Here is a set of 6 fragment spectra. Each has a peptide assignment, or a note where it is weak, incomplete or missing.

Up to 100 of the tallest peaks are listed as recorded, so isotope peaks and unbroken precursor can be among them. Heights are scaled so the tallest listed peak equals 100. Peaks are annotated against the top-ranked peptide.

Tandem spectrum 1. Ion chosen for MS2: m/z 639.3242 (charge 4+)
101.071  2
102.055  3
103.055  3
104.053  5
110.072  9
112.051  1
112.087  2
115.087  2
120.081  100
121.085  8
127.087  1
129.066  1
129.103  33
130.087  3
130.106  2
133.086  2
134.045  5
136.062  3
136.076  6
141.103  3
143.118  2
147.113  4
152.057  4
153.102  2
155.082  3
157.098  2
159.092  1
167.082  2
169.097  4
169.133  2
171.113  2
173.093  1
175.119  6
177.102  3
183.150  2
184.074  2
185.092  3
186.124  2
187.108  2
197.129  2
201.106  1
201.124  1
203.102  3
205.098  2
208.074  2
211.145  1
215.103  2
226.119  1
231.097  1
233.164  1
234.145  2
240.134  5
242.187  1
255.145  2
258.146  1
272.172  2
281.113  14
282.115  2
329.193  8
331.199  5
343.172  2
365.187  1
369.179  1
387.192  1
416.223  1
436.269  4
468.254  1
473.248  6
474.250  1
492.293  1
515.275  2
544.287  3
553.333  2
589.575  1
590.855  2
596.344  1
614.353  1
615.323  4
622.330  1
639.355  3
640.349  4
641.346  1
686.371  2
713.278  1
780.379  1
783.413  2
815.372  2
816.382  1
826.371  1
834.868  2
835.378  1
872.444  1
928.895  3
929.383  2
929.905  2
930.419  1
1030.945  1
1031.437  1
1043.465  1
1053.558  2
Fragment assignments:
y1 +R: 175.119
y2 +P: 272.172
y4 +GS: 416.223
y5 +G: 473.248
y6 +A: 544.287
y7 +A: 615.323
y9 +PA: 783.413
y2-NH3: 255.145
a1: 101.071
imm(E): 102.055
imm(H): 110.072
imm(R-NH3): 112.087
imm(Y): 136.076
y5 isotope: 474.250
Ranked matches:
1. QHSPVKPSPLKSEIY[+79.9663]PAAAGGSPR [low, 55%]
2. QHSPVKPS[+79.9663]PLKSEIYPAAAGGSPR [very low, 15%]
3. QHS[+79.9663]PVKPSPLKSEIYPAAAGGSPR [very low, 15%]
4. QHSPVKPSPLKS[+79.9663]EIYPAAAGGSPR [very low, 5%]
Observed mass: 2553.268 Da

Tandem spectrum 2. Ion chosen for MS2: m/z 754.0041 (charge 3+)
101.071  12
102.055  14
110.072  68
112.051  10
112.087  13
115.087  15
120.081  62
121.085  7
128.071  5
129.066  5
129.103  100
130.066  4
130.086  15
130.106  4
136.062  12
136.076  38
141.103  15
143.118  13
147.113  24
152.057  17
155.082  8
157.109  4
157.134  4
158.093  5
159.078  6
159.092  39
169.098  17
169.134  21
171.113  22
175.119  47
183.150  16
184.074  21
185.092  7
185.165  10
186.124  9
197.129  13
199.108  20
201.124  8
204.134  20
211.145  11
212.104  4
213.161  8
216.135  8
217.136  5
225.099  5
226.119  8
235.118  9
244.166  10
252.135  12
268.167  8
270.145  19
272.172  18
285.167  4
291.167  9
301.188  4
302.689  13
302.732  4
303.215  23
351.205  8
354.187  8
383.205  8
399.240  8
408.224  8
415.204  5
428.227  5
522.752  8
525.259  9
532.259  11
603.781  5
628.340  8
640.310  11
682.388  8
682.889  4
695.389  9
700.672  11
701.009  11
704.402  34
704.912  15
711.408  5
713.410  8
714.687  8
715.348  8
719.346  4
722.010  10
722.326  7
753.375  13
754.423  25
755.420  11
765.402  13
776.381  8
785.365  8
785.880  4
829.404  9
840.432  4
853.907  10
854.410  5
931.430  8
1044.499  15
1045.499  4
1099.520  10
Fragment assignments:
y1 +K: 147.113
y3 +GS: 291.167
y4 +H: 428.227
y7 +SFG: 719.346
y9 +PD: 931.430
y11 +PA: 1099.520
b2 +TP: 199.108
b3 +A: 270.145
y1-H2O: 129.103
y1-NH3: 130.086
y2-H2O: 216.135
y17-H3PO4++: 853.907
b3-H2O: 252.135
b10-H3PO4++: 532.259
a2: 171.113
imm(H): 110.072
imm(R-NH3): 112.087
imm(F): 120.081
imm(W): 159.092
imm(F) isotope: 121.085
y1-H2O isotope: 130.106
y17-H3PO4++ isotope: 854.410
Ranked matches:
1. TPAWHSGSRT[+79.9663]PAPDSFGHGSK [low, 45%]
2. TPAWHS[+79.9663]GSRTPAPDSFGHGSK [low, 40%]
3. TPAWHSGS[+79.9663]RTPAPDSFGHGSK [very low, 15%]
Observed mass: 2258.990 Da

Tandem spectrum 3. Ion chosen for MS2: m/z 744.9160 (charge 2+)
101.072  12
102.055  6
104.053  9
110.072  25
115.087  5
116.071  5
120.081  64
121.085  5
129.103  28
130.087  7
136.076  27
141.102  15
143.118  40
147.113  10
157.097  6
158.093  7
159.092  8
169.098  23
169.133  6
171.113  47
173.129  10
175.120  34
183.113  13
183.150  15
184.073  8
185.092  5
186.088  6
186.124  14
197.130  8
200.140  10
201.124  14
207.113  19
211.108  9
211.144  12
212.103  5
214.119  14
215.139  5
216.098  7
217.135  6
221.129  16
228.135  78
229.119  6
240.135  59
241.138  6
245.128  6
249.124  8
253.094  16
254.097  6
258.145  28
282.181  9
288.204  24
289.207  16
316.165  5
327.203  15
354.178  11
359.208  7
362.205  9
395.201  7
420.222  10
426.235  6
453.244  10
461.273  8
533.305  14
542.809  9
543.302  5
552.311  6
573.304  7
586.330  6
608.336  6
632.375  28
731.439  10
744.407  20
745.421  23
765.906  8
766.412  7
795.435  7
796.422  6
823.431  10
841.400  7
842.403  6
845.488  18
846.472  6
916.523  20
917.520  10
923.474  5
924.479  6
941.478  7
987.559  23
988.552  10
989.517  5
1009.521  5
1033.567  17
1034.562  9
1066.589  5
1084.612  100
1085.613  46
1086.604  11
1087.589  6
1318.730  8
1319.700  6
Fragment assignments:
y1 +R: 175.120
y4 +SAS: 420.222
y5 +L: 533.305
y6 +V: 632.375
y7 +V: 731.439
y8 +N: 845.488
y9 +A: 916.523
y10 +A: 987.559
y11 +P: 1084.612
y11++: 542.809
b2 +AV: 171.113
b3 +S: 258.145
b6 +FPA: 573.304
y1-NH3: 158.093
y2-NH3: 245.128
y3-NH3: 316.165
b3-H2O: 240.135
a2: 143.118
internal PA-CO: 141.102
internal PA: 169.098
internal LS-CO: 173.129
internal LS-H2O: 183.113
internal AN: 186.088
internal NV-CO: 186.124
internal LS: 201.124
internal NV: 214.119
internal PAAN: 354.178
internal PAANV: 453.244
internal PAANVV: 552.311
imm(F): 120.081
imm(F) isotope: 121.085
b3-H2O isotope: 241.138
y9 isotope: 917.520
y11 isotope: 1085.613
Ranked matches:
1. AVSFPAANVVLSASR [very high, 99%]
PTMs: none
Elemental formula: C66H109N19O20
Monoisotopic mass: 1487.8096 Da
Backbone bonds with an ion: 11 of 14
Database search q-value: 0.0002
Observed mass: 1487.817 Da

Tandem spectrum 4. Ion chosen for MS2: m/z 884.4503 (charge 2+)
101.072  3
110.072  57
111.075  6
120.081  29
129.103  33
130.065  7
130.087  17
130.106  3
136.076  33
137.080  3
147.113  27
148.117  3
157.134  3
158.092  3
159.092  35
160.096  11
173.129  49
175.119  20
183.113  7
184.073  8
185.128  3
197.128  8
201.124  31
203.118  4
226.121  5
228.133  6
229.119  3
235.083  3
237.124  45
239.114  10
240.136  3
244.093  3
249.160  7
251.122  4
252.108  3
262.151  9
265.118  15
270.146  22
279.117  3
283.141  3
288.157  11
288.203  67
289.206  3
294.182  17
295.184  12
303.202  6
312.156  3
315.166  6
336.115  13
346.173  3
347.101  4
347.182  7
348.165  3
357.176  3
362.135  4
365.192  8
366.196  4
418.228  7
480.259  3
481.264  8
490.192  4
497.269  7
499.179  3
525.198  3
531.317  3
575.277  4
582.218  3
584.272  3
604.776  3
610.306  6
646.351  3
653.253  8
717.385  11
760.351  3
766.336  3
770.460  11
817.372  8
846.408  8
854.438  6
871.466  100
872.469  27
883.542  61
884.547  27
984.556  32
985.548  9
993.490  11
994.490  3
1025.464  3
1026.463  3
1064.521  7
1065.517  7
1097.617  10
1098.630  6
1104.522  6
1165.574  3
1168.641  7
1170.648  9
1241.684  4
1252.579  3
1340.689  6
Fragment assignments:
y1 +R: 175.119
y2 +I: 288.203
y6: 646.351
y8 +PQ: 871.466
y9 +L: 984.556
b2 +TY: 265.118
y1-NH3: 158.092
y8-NH3: 854.438
b5-H2O: 582.218
b6-H2O: 653.253
b7-H2O: 766.336
a2: 237.124
internal GDA: 244.093
internal PQG: 283.141
internal GDAL: 357.176
internal YYGD: 499.179
imm(Q): 101.072
imm(Y): 136.076
imm(Y) isotope: 137.080
y2 isotope: 289.206
y8 isotope: 872.469
Ranked matches:
1. TYYGDALLPQGVSDIR [high, 90%]
PTMs: none
Elemental formula: C79H122N20O26
Monoisotopic mass: 1766.8839 Da
Backbone bonds with an ion: 6 of 15
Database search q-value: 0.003
Observed mass: 1766.886 Da

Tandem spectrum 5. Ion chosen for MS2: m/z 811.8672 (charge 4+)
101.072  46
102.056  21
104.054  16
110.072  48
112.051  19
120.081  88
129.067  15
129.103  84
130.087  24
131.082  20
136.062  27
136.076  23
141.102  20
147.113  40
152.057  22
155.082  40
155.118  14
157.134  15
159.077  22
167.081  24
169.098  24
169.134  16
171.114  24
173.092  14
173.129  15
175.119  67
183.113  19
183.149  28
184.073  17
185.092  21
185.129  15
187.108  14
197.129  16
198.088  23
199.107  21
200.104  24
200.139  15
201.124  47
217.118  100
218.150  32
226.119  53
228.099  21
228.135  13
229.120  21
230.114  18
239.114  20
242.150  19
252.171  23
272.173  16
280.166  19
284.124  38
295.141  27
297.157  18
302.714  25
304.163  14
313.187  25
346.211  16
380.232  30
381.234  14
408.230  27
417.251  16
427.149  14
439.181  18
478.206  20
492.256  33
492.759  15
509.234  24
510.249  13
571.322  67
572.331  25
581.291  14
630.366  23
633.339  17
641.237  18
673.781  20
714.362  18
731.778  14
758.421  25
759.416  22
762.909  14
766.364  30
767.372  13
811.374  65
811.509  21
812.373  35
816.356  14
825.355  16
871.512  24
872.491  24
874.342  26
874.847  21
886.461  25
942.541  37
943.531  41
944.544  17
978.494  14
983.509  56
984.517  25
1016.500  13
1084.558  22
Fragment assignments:
y1 +K: 147.113
y2 +A: 218.150
y9: 983.509
y9++: 492.256
y10 +T: 1084.558
b2 +HT: 239.114
b14++: 731.778
b17++ +IGD: 874.342
y1-H2O: 129.103
y1-NH3: 130.087
y2-H2O: 200.139
y2-NH3: 201.124
b17-H3PO4++: 825.355
imm(E): 102.056
imm(H): 110.072
y9++ isotope: 492.759
b17++ isotope: 874.847
y9 isotope: 984.517
Ranked matches:
1. HTGAKPVDGDDS[+79.9663]SDIGDVAGSVTPPEDVLDAK [low, 40%]
2. HT[+79.9663]GAKPVDGDDSSDIGDVAGSVTPPEDVLDAK [very low, 30%]
3. HTGAKPVDGDDSS[+79.9663]DIGDVAGSVTPPEDVLDAK [very low, 15%]
Observed mass: 3243.440 Da

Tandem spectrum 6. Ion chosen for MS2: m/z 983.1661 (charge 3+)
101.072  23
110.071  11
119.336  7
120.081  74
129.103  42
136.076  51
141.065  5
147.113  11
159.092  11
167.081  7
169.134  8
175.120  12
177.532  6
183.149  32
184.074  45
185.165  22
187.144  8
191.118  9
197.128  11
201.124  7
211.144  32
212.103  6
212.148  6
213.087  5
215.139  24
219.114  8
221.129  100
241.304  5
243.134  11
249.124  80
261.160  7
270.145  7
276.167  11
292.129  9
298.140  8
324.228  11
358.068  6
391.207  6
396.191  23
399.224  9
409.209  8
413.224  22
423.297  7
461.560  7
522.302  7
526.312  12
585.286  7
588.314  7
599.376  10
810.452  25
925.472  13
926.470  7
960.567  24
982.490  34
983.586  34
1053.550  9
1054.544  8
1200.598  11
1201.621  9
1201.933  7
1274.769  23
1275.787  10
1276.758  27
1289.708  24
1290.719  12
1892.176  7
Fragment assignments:
y1 +R: 175.120
y2 +T: 276.167
y3 +H: 413.224
y4 +L: 526.312
y8: 810.452
y9 +D: 925.472
y10 +Q: 1053.550
y11 +F: 1200.598
b2 +TF: 249.124
b3 +F: 396.191
a2: 221.129
internal VVAE: 399.224
imm(Q): 101.072
imm(H): 110.071
imm(F): 120.081
y9 isotope: 926.470
Ranked matches:
1. TFFAEGDLVVAEVQQLFQDGGAVLHTR [high, 90%]
PTMs: none
Elemental formula: C133H203N35O41
Monoisotopic mass: 2946.4876 Da
Backbone bonds with an ion: 10 of 26
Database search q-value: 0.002
Observed mass: 2946.476 Da

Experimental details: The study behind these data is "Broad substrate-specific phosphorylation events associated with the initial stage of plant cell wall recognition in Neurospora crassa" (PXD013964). organism=Neurospora crassa. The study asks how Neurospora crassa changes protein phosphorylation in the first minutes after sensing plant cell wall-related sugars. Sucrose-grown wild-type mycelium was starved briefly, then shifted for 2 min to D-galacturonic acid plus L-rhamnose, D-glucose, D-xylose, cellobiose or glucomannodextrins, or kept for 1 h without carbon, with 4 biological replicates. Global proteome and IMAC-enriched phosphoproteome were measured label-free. Digest: trypsin. MS instrument: Q Exactive.